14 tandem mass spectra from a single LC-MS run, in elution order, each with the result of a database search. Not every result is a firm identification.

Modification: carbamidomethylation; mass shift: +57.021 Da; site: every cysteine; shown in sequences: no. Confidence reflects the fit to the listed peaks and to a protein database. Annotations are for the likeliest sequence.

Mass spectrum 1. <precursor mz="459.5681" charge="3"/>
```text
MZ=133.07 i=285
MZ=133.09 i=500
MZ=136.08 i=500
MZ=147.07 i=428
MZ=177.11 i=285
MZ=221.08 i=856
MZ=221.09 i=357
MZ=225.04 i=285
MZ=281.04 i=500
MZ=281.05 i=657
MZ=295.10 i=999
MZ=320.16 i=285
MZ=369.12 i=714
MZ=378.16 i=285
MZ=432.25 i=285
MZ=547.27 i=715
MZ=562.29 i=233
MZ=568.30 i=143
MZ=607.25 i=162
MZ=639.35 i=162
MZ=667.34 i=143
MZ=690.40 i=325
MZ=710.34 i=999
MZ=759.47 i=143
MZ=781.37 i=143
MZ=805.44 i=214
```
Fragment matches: 432.25 is y4, 547.27 is y5, 781.37 is y7, 667.34 is b6, 639.35 is a6, 320.16 is int(VGY), 136.08 is immonium Y
Peptide: LVGYYAYDDAVK
Conf.: 90%
Could also be: none in contention
Mods: none
Chemical formula: C65H93N13O20
Theoretical neutral mass: 1375.6660 Da

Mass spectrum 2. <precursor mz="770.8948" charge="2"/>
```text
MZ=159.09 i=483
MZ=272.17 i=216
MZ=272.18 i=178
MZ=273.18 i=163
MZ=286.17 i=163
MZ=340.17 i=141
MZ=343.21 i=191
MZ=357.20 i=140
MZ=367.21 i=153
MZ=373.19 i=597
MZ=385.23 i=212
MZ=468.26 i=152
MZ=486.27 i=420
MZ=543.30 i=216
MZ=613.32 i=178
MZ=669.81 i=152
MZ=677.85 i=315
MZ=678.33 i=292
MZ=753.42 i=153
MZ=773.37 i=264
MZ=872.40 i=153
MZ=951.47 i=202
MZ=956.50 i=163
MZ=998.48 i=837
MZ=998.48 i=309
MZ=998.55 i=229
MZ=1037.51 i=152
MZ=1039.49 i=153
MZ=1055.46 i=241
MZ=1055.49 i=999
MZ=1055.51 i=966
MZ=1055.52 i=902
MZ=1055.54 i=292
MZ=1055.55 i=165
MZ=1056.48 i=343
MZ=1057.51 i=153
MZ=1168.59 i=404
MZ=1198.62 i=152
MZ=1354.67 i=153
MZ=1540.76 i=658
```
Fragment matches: 343.21 is y3, 773.37 is y7, 998.48 is y9, 1055.51 is y10, 1168.59 is y11, 1354.67 is y12, 677.85 is y12²⁺, 373.19 is b3, 486.27 is b4, 543.30 is b5, 468.26 is b4-H2O, 1540.76 is parent, 159.09 is immonium W
Peptide: SVWLGPQCGNVAPR
Conf.: 90%
Could also be: none in contention
Mods: only the fixed ones
Chemical formula: C67H105N21O19S
Theoretical neutral mass: 1539.7616 Da

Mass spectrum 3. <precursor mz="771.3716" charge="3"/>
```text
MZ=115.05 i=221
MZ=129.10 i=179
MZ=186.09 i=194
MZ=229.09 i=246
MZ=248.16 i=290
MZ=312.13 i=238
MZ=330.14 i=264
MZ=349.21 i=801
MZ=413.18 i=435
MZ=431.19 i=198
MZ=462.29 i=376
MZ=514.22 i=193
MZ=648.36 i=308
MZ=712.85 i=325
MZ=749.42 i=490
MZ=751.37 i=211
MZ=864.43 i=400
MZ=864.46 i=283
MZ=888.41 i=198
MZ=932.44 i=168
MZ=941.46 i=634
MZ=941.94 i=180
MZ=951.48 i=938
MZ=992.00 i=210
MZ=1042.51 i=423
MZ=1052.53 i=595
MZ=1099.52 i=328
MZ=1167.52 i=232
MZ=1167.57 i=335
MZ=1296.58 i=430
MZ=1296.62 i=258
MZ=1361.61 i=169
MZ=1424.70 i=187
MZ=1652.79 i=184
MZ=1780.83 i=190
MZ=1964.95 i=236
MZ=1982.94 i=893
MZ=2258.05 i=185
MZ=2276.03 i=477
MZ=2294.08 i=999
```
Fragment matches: no ion series assigned
Peptide: unknown

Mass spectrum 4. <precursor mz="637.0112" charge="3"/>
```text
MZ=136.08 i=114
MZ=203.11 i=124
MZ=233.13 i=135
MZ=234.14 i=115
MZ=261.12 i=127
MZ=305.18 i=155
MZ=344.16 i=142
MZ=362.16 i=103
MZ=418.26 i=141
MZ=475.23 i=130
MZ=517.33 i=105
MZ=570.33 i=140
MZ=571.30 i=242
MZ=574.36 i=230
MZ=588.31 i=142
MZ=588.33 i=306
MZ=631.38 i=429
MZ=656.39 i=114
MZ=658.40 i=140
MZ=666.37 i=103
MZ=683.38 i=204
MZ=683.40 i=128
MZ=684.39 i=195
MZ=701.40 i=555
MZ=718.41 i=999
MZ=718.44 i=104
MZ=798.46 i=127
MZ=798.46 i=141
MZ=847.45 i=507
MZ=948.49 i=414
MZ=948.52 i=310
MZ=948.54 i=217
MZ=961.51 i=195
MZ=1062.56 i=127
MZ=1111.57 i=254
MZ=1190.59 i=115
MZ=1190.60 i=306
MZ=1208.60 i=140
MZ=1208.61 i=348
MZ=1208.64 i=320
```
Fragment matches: no ion series assigned
Peptide: unidentified

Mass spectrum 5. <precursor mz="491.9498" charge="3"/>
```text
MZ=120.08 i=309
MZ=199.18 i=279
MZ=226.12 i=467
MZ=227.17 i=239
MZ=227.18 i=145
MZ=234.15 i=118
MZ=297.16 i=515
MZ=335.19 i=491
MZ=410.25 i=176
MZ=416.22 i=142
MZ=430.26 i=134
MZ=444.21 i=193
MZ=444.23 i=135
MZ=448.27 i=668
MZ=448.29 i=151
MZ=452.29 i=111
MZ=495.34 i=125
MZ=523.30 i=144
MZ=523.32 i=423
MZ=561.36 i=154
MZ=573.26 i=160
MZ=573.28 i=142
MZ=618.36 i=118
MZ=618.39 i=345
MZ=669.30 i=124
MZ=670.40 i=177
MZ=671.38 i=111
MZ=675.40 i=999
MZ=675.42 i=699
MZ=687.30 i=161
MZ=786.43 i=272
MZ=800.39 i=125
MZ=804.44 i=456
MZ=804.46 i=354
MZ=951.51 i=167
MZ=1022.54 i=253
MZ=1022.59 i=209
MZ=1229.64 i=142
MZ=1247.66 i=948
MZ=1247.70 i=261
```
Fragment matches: 234.15 is y2, 335.19 is y3, 448.27 is y4, 561.36 is y5, 618.39 is y6, 675.40 is y7, 804.44 is y8, 951.51 is y9, 1022.54 is y10, 1247.66 is y12, 452.29 is b4, 523.32 is b5, 670.40 is b6, 430.26 is y4-H2O, 786.43 is y8-H2O, 1229.64 is y12-H2O, 199.18 is a2, 226.12 is int(PQ), 297.16 is int(PQA), 120.08 is immonium F
Peptide: LLPQAFEGGILTSK
Conf.: 99%
Could also be: none in contention
Mods: none
Chemical formula: C68H112N16O20
Theoretical neutral mass: 1472.8239 Da

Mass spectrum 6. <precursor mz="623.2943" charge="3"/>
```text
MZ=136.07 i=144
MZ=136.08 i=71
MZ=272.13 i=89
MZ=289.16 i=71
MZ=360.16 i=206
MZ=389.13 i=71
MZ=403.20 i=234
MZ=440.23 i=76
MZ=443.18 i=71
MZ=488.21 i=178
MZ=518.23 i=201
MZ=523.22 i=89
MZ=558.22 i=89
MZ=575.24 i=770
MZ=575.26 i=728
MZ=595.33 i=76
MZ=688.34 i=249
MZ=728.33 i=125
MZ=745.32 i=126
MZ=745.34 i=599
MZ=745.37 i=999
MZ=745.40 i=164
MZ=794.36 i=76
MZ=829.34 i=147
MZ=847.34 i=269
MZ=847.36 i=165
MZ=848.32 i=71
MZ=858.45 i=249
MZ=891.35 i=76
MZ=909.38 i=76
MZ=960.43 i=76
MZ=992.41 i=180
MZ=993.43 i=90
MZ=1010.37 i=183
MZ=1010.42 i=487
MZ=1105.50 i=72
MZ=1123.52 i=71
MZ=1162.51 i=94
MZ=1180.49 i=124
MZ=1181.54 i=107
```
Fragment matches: 289.16 is y2, 403.20 is y3, 518.23 is y4, 575.26 is y5, 688.34 is y6, 745.37 is y7, 858.45 is y8, 488.21 is b5, 847.34 is b8, 1010.42 is b9, 1123.52 is b10, 272.13 is y2-NH3, 558.22 is y5-NH3, 728.33 is y7-NH3, 829.34 is b8-H2O, 992.41 is b9-H2O, 1105.50 is b10-H2O, 1162.51 is b11-H2O, 360.16 is int(PFD), 523.22 is int(PFDY)
Peptide: VDGDTPFDYIGIGDNNR
Conf.: 99%
Could also be: none in contention
Mods: none
Chemical formula: C80H118N22O30
Theoretical neutral mass: 1866.8384 Da

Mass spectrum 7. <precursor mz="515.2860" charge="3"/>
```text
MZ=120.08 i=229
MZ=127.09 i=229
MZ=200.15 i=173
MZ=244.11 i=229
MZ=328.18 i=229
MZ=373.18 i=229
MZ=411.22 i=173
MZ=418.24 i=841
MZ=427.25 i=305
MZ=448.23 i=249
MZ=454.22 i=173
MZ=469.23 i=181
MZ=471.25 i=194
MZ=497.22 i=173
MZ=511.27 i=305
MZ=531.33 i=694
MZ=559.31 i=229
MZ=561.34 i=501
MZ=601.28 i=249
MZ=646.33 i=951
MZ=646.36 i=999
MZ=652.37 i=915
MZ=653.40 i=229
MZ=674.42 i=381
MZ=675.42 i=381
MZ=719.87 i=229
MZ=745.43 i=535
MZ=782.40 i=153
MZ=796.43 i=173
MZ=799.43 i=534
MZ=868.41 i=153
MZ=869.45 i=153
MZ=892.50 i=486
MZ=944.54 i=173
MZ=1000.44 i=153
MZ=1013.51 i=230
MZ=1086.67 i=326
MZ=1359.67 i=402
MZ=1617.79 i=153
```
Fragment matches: 418.24 is y4, 531.33 is y5, 646.36 is y6, 745.43 is y7, 892.50 is y8, 559.31 is y10²⁺, 427.25 is b4, 652.37 is b6, 799.43 is b7, 1013.51 is b9, 782.40 is b7-NH3, 120.08 is immonium F
Peptide: VVLDPQFVDIGVSR
Conf.: 90%
Could also be: none in contention
Mods: none
Chemical formula: C70H114N18O21
Theoretical neutral mass: 1542.8406 Da

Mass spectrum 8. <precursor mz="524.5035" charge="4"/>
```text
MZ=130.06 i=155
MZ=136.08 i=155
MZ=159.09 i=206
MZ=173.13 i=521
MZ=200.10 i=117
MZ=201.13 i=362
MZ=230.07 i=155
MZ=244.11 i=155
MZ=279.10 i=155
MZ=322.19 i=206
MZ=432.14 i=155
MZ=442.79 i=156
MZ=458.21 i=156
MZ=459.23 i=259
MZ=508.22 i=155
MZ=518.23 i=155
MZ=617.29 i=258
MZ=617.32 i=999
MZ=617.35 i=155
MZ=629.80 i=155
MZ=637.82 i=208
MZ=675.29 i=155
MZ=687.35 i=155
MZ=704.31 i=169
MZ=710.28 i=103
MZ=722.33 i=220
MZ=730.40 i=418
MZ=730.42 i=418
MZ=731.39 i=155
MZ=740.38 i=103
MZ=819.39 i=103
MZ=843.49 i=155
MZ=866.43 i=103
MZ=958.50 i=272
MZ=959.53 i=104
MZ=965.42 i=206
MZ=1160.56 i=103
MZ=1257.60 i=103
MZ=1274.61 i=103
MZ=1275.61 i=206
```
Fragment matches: 322.19 is y2, 617.32 is y5, 730.40 is y6, 843.49 is y7, 958.50 is y8, 1160.56 is y10, 1274.61 is y11, 637.82 is y11²⁺, 687.35 is y12²⁺, 866.43 is y15²⁺, 201.13 is b2, 722.33 is b6, 1257.60 is y11-NH3, 518.23 is b5-H2O, 704.31 is b6-H2O, 173.13 is a2, 279.10 is int(YD)
Peptide: SIYDGWVNDSDLIGTHFR
Conf.: 90%
Could also be: none in contention
Mods: none
Chemical formula: C94H135N25O30
Theoretical neutral mass: 2093.9807 Da

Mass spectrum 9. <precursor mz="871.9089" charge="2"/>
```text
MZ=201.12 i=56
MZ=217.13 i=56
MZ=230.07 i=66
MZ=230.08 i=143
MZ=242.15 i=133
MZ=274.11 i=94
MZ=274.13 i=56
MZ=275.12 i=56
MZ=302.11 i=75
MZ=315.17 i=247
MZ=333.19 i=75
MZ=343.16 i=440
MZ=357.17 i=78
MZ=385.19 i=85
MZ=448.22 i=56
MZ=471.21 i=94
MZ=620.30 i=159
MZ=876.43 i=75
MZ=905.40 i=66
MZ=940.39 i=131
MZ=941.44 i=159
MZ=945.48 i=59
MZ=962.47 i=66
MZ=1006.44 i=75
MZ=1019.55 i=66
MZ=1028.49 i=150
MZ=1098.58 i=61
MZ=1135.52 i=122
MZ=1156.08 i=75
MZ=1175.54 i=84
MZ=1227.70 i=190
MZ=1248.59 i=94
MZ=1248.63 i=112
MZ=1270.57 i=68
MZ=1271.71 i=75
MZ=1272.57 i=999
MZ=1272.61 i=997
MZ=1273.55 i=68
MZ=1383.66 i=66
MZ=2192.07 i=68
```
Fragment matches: no ion series assigned
Peptide: unknown

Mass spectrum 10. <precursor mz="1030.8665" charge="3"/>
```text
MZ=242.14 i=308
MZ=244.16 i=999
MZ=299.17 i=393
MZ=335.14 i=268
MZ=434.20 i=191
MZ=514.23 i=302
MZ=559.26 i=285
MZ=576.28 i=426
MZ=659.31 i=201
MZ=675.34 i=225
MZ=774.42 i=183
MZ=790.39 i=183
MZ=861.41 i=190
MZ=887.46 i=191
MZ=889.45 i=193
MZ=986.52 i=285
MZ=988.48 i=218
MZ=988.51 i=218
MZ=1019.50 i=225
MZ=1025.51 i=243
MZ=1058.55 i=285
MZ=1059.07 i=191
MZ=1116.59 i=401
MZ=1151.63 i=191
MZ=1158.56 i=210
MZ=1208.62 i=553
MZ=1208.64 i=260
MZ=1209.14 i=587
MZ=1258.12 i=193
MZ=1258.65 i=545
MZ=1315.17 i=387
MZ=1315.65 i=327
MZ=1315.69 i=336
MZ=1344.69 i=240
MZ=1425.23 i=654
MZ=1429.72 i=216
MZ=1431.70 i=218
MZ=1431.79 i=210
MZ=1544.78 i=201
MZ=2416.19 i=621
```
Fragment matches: 244.16 is y2, 988.51 is y9, 1116.59 is y10, 1344.69 is y12, 887.46 is y17²⁺, 986.52 is y19²⁺, 1058.55 is y21²⁺, 2416.19 is y24, 1208.62 is y24²⁺, 1258.12 is y25²⁺, 1315.17 is y26²⁺, 1425.23 is y28²⁺, 299.17 is b3, 576.28 is b5, 675.34 is b6, 861.41 is b8, 559.26 is b5-NH3, 434.20 is int(GYNV)
Peptide: LQGYNVDANGSVVTGALSDLKVDSSNLEPK
Conf.: 90%
Could also be: none in contention
Mods: none
Chemical formula: C132H216N36O49
Theoretical neutral mass: 3089.5517 Da

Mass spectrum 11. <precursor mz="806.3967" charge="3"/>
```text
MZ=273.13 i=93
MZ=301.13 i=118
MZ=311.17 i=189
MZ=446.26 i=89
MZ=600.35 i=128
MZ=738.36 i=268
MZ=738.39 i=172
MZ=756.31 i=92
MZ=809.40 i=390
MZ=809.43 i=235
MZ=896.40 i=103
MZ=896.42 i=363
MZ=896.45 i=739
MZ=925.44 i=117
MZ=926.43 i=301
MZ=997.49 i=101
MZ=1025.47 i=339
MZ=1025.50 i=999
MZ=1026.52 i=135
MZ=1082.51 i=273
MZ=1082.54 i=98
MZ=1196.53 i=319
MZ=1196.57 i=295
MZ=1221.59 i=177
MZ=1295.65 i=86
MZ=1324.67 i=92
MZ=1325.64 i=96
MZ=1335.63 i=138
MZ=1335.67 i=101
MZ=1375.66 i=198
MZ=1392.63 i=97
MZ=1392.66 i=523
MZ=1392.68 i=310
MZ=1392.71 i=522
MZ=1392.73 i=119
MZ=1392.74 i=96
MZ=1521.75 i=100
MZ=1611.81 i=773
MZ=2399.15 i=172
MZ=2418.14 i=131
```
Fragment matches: 446.26 is y4, 738.36 is y6, 809.40 is y7, 896.45 is y8, 1082.51 is y9, 1196.57 is y10, 1295.65 is y11, 1392.68 is y12, 756.31 is b6, 926.43 is b8, 1025.50 is b9, 1335.67 is b12, 1521.75 is b13, 1375.66 is y12-NH3, 997.49 is y18-NH3²⁺, 311.17 is int(PVN)
Peptide: DKYGYELGVPVNWSAYEDIAK
Conf.: 80%
Could also be: EKYGYDLGVPVNWSAYEDIAK 20%
More than one peptide fits the precursor and some of the fragments.

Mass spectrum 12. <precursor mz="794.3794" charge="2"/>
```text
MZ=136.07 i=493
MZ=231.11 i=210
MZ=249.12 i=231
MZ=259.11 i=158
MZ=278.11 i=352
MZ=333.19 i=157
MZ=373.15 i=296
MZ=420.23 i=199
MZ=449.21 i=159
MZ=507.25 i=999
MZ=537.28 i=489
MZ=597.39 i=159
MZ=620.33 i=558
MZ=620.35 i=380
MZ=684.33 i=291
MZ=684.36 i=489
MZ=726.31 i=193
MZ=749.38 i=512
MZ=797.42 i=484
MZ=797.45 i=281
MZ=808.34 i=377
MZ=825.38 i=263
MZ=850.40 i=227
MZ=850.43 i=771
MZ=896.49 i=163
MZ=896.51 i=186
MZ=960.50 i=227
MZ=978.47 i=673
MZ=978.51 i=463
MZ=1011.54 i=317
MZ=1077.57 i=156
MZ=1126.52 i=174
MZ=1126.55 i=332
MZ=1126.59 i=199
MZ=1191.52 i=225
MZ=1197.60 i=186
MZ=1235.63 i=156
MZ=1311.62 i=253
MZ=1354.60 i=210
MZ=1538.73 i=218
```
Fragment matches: 537.28 is y4, 684.36 is y5, 797.42 is y6, 896.51 is y7, 1011.54 is y8, 1126.55 is y9, 1197.60 is y10, 1311.62 is y11, 259.11 is b2-H2O, 373.15 is b3-H2O, 249.12 is a2
Peptide: EFNADDVLFTFNR
Conf.: 99%
Could also be: none in contention
Mods: none
Chemical formula: C72H102N18O23
Theoretical neutral mass: 1586.7365 Da

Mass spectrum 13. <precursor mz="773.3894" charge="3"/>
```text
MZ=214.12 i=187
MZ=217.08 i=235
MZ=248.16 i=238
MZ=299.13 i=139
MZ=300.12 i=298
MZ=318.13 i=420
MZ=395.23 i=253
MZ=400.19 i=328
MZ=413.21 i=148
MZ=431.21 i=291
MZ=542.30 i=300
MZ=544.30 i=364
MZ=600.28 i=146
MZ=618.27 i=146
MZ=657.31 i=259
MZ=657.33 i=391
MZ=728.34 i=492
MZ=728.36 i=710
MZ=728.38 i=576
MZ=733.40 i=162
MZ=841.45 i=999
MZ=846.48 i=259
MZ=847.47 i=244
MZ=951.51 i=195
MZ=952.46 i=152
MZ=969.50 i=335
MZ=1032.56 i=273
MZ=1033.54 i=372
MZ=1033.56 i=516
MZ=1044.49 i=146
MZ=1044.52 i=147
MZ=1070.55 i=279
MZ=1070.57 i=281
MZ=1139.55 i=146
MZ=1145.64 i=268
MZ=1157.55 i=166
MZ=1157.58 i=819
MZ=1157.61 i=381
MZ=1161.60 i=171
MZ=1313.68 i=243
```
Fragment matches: 248.16 is y2, 395.23 is y3, 542.30 is y4, 657.33 is y5, 728.36 is y6, 841.45 is y7, 969.50 is y8, 1070.55 is y9, 1157.58 is y10, 1313.68 is y12, 217.08 is b2, 318.13 is b3, 431.21 is b4, 544.30 is b5, 951.51 is y8-H2O, 952.46 is y8-NH3, 1139.55 is y10-H2O, 300.12 is b3-H2O, 413.21 is b4-H2O, 728.34 is b7-H2O, 1044.49 is b11-H2O
Peptide: TDTLLSDSATGVSTQLADFFTK
Conf.: 99%
Could also be: none in contention
Mods: none
Chemical formula: C101H160N24O38
Theoretical neutral mass: 2317.1325 Da

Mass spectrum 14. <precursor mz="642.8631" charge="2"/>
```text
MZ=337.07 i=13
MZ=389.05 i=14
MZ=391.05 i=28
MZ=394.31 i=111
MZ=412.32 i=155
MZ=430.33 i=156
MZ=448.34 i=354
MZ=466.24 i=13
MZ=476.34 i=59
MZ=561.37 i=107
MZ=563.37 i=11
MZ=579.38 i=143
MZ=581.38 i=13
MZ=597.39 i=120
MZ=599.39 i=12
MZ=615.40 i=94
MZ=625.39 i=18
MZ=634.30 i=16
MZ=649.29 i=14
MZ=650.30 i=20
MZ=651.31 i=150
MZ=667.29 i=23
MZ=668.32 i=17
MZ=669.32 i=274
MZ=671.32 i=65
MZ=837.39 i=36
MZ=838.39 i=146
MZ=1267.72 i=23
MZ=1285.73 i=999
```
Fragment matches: no ion series assigned
Peptide: no peptide assigned

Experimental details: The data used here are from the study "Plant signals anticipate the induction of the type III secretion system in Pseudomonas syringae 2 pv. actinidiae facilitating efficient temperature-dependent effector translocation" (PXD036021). Species of origin: Pseudomonas syringae. Culture supernatants concentrated (3 kDa), acetone precipitated, solubilized in urea/thiourea/CHAPS, trypsin digested; micro-LC C18, TripleTOF 5600+, DDA and DIA (SWATH) label-free. The sample: material: culture supernatant (secretome); medium: hrp-inducing minimal medium (HIM). Proteins were cut into peptides with trypsin. Note that the instrument was TripleTOF 5600.